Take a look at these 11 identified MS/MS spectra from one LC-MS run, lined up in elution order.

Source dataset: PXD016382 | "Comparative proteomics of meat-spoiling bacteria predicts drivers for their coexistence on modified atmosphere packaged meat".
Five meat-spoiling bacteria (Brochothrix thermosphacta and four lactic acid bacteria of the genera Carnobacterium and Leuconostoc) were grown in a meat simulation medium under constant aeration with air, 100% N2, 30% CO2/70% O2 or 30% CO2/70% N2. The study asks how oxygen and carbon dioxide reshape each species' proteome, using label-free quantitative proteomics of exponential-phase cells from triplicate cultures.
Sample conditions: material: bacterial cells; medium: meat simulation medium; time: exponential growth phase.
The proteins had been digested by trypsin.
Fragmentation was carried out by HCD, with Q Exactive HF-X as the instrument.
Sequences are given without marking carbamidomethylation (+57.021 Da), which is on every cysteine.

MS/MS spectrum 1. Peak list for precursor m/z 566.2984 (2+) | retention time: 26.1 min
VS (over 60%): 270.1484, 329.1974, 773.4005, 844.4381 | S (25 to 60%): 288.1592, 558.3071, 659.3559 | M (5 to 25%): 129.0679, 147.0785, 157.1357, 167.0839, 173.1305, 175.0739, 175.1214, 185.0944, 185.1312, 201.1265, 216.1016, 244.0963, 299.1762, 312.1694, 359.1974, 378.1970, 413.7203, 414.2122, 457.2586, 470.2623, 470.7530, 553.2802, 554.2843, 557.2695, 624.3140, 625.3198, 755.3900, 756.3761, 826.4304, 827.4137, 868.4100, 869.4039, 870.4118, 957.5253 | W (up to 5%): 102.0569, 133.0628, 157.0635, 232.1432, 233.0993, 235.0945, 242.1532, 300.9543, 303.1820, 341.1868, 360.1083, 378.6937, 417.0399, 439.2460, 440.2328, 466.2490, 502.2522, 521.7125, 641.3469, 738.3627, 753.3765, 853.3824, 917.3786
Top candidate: SSLANTTQPGR 99%
Annotation: 175.1214: y1, 232.1432: y2, 329.1974: y3, 457.2586: y4, 558.3071: y5, 659.3559: y6, 773.4005: y7, 844.4381: y8, 957.5253: y9, 175.0739: b2, 288.1592: b3, 359.1974: b4, 312.1694: y3-17, 439.2460: y4-18, 440.2328: y4-17, 641.3469: y6-18, 755.3900: y7-18, 756.3761: y7-17, 378.1970: y7-18^2, 378.6937: y7-17^2, 826.4304: y8-18, 827.4137: y8-17, 413.7203: y8-18^2, 414.2122: y8-17^2, 470.2623: y9-18^2, 470.7530: y9-17^2, 157.0635: b2-18, 270.1484: b3-18, 341.1868: b4-18, 557.2695: b6-17, 147.0785: a2, 157.1357: int LA-28, 173.1305: int SL-28, 185.1312: int LA, 201.1265: int SL, 216.1016: int NT, 299.1762: int LAN

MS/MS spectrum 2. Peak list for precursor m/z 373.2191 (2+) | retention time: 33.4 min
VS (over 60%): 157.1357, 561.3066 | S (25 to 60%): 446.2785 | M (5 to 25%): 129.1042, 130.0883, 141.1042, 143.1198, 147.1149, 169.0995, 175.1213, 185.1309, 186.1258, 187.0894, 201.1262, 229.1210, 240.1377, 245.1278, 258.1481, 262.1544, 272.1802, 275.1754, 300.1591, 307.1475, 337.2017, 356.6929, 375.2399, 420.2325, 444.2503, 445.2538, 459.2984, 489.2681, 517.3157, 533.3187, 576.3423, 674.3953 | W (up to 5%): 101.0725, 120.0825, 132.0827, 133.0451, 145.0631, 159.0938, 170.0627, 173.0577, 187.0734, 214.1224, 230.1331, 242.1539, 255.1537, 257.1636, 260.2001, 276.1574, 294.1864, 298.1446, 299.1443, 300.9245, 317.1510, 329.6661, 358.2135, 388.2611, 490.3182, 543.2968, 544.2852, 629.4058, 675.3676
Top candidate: ALDALSR 99%
Annotation: 175.1213: y1, 262.1544: y2, 375.2399: y3, 446.2785: y4, 561.3066: y5, 674.3953: y6, 185.1309: b2, 300.1591: b3, 245.1278: y2-17, 358.2135: y3-17, 543.2968: y5-18, 544.2852: y5-17, 157.1357: a2, 187.0734: int DA, 201.1262: int LS, 229.1210: int LD

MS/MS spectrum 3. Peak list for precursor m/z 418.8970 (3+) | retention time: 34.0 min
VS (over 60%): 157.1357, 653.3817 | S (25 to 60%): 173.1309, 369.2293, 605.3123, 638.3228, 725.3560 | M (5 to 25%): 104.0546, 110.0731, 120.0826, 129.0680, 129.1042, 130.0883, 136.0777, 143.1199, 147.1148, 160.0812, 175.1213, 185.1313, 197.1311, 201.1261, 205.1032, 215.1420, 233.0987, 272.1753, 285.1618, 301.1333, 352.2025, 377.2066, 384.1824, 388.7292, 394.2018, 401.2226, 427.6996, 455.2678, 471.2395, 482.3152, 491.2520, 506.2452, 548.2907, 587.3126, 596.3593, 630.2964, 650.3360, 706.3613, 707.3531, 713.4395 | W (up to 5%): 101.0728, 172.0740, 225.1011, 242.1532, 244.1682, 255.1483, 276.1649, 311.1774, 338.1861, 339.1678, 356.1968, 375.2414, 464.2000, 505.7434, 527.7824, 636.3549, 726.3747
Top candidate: TVIPGHFGQGNK 90%
Annotation: 147.1148: y1, 650.3360: y6, 394.2018: y7^2, 471.2395: y9^2, 527.7824: y10^2, 201.1261: b2, 129.1042: y1-18, 130.0883: y1-17, 173.1309: a2, 101.0728: Imm-Q, 110.0731: Imm-H, 120.0826: Imm-F
Probable second peptide in the scan: AIGNLPPR (2+), giving 175.1213: y1, 185.1313: b2, 242.1532: b3, 272.1753: y2, 356.1968: b4, 369.2293: y3, 482.3152: y4, 596.3593: y5, 653.3817: y6

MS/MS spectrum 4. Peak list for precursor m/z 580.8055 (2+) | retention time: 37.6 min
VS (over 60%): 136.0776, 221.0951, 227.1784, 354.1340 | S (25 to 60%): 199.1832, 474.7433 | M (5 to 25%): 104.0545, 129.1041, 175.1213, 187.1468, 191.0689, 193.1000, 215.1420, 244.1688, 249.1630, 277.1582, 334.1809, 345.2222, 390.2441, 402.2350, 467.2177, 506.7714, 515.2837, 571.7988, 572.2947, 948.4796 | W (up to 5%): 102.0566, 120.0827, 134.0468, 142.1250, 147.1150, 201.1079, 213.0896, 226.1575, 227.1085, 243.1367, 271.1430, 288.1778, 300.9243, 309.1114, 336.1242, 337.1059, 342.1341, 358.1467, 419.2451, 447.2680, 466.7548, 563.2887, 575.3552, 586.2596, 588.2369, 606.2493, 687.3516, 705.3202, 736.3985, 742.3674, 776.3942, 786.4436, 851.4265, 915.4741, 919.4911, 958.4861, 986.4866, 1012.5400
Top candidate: MPEVERPFR 90%
Annotation: 175.1213: y1, 419.2451: y3, 288.1778: y4^2, 402.2350: y6^2, 466.7548: y7^2, 515.2837: y8^2, 358.1467: b3, 586.2596: b5, 742.3674: b6, 986.4866: b8, 786.4436: y6-17, 915.4741: y7-17, 1012.5400: y8-17, 506.7714: y8-17^2, 201.1079: a2, 571.7988: precursor-18^2, 572.2947: precursor-17^2, 102.0566: Imm-E, 104.0545: Imm-M, 120.0827: Imm-F

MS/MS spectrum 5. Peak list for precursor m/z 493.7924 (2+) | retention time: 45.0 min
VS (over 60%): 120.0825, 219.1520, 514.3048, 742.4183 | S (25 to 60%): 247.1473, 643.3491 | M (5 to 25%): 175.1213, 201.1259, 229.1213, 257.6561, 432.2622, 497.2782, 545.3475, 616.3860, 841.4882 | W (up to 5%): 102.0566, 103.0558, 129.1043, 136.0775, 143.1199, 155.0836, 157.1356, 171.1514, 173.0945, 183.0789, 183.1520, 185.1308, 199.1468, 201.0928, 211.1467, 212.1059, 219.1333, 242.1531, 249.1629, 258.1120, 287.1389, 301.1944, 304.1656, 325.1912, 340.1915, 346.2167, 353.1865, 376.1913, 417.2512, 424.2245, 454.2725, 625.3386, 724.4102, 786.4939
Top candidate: EAGLALGLSR 90%
Annotation: 175.1213: y1, 432.2622: y4, 545.3475: y5, 616.3860: y6, 786.4939: y8, 201.0928: b2, 258.1120: b3, 183.0789: b2-18, 353.1865: b4-18, 424.2245: b5-18, 102.0566: a1, 173.0945: a2
Probable second peptide in the scan: FVVEPLER (2+), giving 247.1473: b2, 304.1656: y2, 346.2167: b3, 417.2512: y3, 514.3048: y4, 643.3491: y5, 742.4183: y6, 841.4882: y7

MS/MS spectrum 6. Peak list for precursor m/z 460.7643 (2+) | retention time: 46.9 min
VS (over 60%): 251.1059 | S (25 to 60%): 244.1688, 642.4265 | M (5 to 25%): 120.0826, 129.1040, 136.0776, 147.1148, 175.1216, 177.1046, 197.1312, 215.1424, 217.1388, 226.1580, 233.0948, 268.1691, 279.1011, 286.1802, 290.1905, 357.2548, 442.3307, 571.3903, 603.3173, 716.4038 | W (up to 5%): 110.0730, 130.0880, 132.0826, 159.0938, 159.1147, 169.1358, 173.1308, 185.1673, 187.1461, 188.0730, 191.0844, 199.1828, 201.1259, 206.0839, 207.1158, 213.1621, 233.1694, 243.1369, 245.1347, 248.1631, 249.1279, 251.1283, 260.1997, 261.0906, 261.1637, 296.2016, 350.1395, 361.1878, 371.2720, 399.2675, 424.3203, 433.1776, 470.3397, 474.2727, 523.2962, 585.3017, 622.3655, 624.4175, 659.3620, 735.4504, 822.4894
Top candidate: DYATLLPK 99%
Annotation: 147.1148: y1, 244.1688: y2, 357.2548: y3, 470.3397: y4, 571.3903: y5, 642.4265: y6, 279.1011: b2, 350.1395: b3, 129.1040: y1-18, 130.0880: y1-17, 226.1580: y2-18, 624.4175: y6-18, 261.0906: b2-18, 433.1776: b4-18, 251.1059: a2, 187.1461: int TL-28, 197.1312: int TL-18, 215.1424: int TL, 268.1691: int ATL-18, 286.1802: int ATL, 399.2675: int ATLL, 136.0776: Imm-Y

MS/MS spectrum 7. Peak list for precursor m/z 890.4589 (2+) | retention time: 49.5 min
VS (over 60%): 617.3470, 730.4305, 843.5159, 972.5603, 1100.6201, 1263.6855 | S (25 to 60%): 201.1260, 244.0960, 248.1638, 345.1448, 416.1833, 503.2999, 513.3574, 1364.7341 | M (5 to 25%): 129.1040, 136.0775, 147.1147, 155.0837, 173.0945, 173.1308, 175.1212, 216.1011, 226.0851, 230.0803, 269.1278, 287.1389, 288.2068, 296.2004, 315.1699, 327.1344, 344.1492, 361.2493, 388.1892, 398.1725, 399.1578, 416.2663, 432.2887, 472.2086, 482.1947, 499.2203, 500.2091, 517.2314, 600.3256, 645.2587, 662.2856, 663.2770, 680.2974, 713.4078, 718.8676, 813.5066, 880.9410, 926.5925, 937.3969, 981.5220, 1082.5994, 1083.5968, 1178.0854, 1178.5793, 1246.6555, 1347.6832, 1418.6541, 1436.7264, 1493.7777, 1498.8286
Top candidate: ATNETYQEIINSQLR 99%
Annotation: 175.1212: y1, 288.2068: y2, 416.2663: y3, 503.2999: y4, 617.3470: y5, 730.4305: y6, 843.5159: y7, 972.5603: y8, 1100.6201: y9, 1263.6855: y10, 1364.7341: y11, 1493.7777: y12, 173.0945: b2, 287.1389: b3, 416.1833: b4, 517.2314: b5, 680.2974: b6, 937.3969: b8, 713.4078: y6-17, 1082.5994: y9-18, 1083.5968: y9-17, 1246.6555: y10-17, 155.0837: b2-18, 269.1278: b3-18, 398.1725: b4-18, 399.1578: b4-17, 499.2203: b5-18, 500.2091: b5-17, 662.2856: b6-18, 663.2770: b6-17, 388.1892: a4, 216.1011: int TN, 226.0851: int NE-18, 244.0960: int NE, 315.1699: int INS, 327.1344: int TNE-18, 345.1448: int TNE, 136.0775: Imm-Y

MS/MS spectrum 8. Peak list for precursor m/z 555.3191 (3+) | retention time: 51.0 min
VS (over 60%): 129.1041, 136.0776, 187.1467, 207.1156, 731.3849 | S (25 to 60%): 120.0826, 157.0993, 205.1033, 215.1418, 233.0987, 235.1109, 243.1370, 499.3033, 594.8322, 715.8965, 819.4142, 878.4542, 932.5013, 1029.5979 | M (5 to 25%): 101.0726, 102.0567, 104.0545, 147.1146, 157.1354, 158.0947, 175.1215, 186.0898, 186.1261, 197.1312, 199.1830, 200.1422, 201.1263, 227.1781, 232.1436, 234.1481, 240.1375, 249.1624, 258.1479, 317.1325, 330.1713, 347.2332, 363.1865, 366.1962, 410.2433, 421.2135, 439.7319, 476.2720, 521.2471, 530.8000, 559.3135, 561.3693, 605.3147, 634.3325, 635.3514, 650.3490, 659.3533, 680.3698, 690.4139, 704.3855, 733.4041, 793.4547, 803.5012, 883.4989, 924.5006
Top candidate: TIEKYPELETILSK 99%
Annotation: 147.1146: y1, 234.1481: y2, 347.2332: y3, 561.3693: y5, 690.4139: y6, 803.5012: y7, 1029.5979: y9, 215.1418: b2, 635.3514: b5, 659.3533: b11^2, 715.8965: b12^2, 129.1041: y1-18, 197.1312: b2-18, 650.3490: b11-18^2, 187.1467: a2, 421.2135: int EKY, 102.0567: Imm-E, 136.0776: Imm-Y
Probable second peptide in the scan: TMFPLGGMEK (2+), giving 233.0987: b2, 521.2471: y5, 634.3325: y6, 731.3849: y7, 878.4542: y8

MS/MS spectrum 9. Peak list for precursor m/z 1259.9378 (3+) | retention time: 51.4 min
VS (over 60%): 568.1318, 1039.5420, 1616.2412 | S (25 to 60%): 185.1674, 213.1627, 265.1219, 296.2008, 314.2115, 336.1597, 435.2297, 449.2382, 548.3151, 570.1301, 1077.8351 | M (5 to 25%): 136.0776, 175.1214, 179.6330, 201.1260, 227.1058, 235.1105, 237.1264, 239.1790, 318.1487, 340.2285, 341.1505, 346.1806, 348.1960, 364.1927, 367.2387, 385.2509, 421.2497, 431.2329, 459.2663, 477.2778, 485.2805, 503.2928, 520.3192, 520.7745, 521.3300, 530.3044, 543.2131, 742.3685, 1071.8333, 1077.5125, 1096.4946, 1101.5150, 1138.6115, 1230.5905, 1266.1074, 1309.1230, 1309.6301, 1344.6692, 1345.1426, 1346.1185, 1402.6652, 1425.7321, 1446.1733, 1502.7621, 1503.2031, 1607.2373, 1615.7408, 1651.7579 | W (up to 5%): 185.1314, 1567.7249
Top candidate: LVTYAPENSDASAFEEYCVEHNIVPSIGHSNATR 90%
Annotation: 175.1214: y1, 742.3685: y7, 1039.5420: y10, 1138.6115: y11, 1309.1230: y23^2, 213.1627: b2, 314.2115: b3, 477.2778: b4, 548.3151: b5, 296.2008: b3-18, 459.2663: b4-18, 530.3044: b5-18, 1230.5905: b12-18, 1607.2373: b29-17^2, 185.1674: a2, 520.3192: a5, 318.1487: int TYA-18, 336.1597: int TYA, 341.1505: int PEN, 346.1806: int VTY-18, 364.1927: int VTY, 435.2297: int VTYA, 543.2131: int PENSD, 136.0776: Imm-Y, 1309.6301: y23^2 isotope

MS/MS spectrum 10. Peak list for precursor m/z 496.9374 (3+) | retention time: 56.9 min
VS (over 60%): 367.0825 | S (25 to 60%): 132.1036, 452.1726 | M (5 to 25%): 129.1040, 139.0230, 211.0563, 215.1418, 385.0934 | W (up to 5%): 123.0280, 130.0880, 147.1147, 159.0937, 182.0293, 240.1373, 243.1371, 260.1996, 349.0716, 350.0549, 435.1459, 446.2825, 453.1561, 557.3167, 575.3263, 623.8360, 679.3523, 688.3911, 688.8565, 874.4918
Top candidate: LEDEKWLEWLK 90%
Annotation: 147.1147: y1, 260.1996: y2, 446.2825: y3, 575.3263: y4, 874.4918: y6, 623.8360: y9^2, 243.1371: b2, 129.1040: y1-18, 130.0880: y1-17, 557.3167: y4-18, 679.3523: y10-18^2, 215.1418: a2, 159.0937: Imm-W

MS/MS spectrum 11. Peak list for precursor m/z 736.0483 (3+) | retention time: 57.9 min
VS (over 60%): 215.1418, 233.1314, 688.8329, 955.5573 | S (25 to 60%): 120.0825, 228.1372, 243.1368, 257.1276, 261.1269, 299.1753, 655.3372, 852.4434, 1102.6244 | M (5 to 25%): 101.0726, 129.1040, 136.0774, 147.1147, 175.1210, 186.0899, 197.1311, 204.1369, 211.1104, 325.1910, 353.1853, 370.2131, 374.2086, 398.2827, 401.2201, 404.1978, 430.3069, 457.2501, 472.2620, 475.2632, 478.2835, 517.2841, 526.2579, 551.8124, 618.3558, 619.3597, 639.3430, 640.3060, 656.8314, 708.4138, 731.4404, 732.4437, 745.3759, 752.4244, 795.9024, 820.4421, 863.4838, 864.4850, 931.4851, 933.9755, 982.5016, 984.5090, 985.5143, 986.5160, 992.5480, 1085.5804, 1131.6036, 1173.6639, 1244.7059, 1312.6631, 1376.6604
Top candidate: ELPYLTLPHEM(+15.99)NPFLGYR 90%
Annotation: 175.1210: y1, 752.4244: y6, 640.3060: y10^2, 1376.6604: y11, 688.8329: y11^2, 745.3759: y12^2, 795.9024: y13^2, 852.4434: y14^2, 933.9755: y15^2, 982.5016: y16^2, 655.3372: y16^3, 243.1368: b2, 1312.6631: y11-64, 656.8314: y11-64^2, 820.4421: y14-64^2, 215.1418: a2, 472.2620: int NPFL, 475.2632: int PYLT, 120.0825: Imm-F, 136.0774: Imm-Y
Probable second peptide in the scan: INAAFPDAEILIGK (2+), giving 147.1147: y1, 204.1369: y2, 228.1372: b2, 299.1753: b3, 370.2131: b4, 430.3069: y4, 517.2841: b5, 955.5573: y9, 1102.6244: y10, 1173.6639: y11, 1244.7059: y12